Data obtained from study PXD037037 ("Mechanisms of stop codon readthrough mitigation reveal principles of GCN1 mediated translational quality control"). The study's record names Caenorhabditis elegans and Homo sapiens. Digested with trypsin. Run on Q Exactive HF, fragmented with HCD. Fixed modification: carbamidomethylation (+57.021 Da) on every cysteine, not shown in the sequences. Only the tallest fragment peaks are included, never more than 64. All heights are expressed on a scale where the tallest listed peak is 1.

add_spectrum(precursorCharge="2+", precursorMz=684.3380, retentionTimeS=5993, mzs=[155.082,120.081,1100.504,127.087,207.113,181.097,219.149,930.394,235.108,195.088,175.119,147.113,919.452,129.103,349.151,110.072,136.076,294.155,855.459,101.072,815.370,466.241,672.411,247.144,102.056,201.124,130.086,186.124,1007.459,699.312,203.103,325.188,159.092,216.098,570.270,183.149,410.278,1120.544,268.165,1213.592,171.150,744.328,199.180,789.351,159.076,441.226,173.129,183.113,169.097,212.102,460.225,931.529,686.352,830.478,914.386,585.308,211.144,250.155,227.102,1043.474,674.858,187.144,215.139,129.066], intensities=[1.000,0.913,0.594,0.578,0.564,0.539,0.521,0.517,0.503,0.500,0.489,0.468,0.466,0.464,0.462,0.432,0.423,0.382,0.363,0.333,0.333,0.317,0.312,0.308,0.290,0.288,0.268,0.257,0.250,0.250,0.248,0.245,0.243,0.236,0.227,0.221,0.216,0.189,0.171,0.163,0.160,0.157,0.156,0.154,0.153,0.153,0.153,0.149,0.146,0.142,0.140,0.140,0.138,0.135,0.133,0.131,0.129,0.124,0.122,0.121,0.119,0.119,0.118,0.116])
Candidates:
1) GPLGIDAYDQYR	very high
Modified residues: none; Molecular formula: C61H90N16O20; Error: +7.1 ppm; Intensity explained: 30%; Backbone bonds with an ion: 8 of 11; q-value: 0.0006
Fragment assignments: {"101.072": "immonium Q", "127.087": "a2", "136.076": "immonium Y", "155.082": "b2", "175.119": "y1", "250.155": "b3-H2O", "268.165": "b3", "325.188": "b4", "466.241": "y3", "744.328": "y5", "815.370": "y6", "930.394": "y7", "1043.474": "y8", "1100.504": "y9", "1213.592": "y10"}